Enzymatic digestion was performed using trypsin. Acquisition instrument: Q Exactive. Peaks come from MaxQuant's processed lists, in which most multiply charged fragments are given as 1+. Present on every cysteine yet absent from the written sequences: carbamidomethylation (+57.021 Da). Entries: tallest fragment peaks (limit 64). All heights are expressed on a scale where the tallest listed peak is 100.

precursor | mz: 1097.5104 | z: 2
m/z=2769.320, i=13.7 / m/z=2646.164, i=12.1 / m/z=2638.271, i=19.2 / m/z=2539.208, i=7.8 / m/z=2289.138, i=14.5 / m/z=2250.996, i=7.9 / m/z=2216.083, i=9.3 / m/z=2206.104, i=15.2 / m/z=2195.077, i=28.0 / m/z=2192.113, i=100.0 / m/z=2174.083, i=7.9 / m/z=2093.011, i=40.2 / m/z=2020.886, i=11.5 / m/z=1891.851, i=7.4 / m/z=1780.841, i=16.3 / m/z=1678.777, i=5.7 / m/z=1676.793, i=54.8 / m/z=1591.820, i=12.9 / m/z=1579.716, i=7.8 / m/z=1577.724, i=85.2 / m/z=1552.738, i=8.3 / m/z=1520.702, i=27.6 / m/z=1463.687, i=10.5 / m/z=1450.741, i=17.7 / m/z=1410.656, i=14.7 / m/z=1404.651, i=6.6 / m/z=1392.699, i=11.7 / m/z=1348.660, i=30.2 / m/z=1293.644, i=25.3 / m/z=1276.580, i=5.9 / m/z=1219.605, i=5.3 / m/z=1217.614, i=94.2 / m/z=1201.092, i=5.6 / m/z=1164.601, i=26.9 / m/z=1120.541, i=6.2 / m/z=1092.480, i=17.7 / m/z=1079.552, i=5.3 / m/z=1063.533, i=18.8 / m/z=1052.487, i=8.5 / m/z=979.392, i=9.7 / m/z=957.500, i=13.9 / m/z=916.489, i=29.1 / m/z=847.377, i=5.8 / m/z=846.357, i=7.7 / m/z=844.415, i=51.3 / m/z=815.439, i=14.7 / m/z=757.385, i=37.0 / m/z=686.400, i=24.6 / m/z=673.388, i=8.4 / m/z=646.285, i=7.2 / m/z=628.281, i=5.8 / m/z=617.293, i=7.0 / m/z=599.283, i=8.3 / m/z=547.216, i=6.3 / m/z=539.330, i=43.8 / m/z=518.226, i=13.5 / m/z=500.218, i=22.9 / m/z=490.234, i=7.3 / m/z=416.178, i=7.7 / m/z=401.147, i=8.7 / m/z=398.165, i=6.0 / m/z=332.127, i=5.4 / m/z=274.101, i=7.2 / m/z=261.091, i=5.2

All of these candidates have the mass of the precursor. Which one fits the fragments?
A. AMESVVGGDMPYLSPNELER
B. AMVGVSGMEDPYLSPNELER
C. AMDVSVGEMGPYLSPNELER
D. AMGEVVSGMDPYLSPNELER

Select A (AMESVVGGDMPYLSPNELER). Match counts for b and y ions: 13 for A, 5 for B, 5 for C and 7 for D.

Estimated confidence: confident
Ions assigned: {"internal ME": 261.091, "b3": 332.127, "b4-H2O": 401.147, "a5": 490.234, "b5-H2O": 500.218, "b5": 518.226, "b6-H2O": 599.283, "b6": 617.293, "y6": 757.385, "y7": 844.415, "b9": 846.357, "y8": 957.500, "y10": 1217.614, "y11": 1348.660, "y12": 1463.687, "y13": 1520.702, "y14": 1577.724, "y15": 1676.793}